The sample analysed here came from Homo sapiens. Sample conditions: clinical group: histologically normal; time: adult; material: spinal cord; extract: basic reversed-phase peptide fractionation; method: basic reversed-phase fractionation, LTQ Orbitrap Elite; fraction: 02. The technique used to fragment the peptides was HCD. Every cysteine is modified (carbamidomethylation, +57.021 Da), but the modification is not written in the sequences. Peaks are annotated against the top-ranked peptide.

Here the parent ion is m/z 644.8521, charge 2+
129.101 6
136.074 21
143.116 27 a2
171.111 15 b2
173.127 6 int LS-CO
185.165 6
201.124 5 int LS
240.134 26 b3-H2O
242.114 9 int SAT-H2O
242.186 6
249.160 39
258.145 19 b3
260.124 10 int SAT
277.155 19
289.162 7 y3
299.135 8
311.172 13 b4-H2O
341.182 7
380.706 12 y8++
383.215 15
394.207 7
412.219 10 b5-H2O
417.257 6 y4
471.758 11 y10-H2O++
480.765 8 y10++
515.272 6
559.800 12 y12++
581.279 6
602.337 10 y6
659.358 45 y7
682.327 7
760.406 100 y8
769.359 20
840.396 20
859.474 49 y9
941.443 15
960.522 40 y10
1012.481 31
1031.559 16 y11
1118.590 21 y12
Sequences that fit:
1) GLSATVTGGQKGRG - 99%
Precursor mass error: +0.1 ppm
Matched intensity: 67%
Order not fixed by the main ion series: G1-L2, G9-Q10, G12-G14